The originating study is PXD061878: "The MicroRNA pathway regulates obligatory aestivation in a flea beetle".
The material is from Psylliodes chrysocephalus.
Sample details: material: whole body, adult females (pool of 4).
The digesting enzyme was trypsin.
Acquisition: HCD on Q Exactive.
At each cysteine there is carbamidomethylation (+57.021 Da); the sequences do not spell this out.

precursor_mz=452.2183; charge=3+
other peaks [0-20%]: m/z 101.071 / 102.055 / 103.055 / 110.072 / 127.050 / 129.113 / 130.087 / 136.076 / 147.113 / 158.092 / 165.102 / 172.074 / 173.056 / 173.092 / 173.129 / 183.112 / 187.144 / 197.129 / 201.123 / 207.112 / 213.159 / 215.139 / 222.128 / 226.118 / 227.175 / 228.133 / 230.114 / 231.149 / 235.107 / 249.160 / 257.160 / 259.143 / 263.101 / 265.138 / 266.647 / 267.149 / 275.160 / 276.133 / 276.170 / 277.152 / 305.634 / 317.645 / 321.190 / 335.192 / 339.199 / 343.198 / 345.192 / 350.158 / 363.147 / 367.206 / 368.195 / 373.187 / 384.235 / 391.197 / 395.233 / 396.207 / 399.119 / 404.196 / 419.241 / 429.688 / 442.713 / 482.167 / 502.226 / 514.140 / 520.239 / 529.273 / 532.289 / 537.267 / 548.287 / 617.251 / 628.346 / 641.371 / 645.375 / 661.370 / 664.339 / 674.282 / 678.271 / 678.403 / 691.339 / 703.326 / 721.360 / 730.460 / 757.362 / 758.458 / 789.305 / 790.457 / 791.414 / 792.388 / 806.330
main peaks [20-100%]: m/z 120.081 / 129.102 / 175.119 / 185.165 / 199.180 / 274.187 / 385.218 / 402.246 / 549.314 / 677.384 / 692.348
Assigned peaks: 175.119 is y1 +R | 274.187 is y2 +V | 402.246 is y3 +Q | 549.314 is y4 +F | 275.160 is y4++ | 664.339 is y5 +D | 721.360 is y6 +G | 276.170 is b2 +KF | 391.197 is b3 +D | 520.239 is b4 +E | 317.645 is b5++ +N | 806.330 is b7 +GD | 158.092 is y1-NH3 | 257.160 is y2-NH3 | 384.235 is y3-H2O | 385.218 is y3-NH3 | 532.289 is y4-NH3 | 266.647 is y4-NH3++ | 259.143 is b2-NH3 | 373.187 is b3-H2O | 502.226 is b4-H2O | 617.251 is b5-NH3 | 674.282 is b6-NH3 | 789.305 is b7-NH3 | 173.056 is internal-GD | 228.133 is internal-QV | 235.107 is internal-FD-CO | 263.101 is internal-FD | 276.133 is internal-FQ | 101.071 is imm(Q) | 102.055 is imm(E) | 120.081 is imm(F) | 129.113 is imm(R)
Ranking:
#1 KFDENGDFQVR: almost certain, 99%
PTMs: none; Precursor mass error: +1.3 ppm; Matched intensity: 48%; From protein: GH18 domain-containing protein (PSYICH_LOCUS14918, A0A9P0D5I4); Location: 300-310; Neutral mass: 1353.633 Da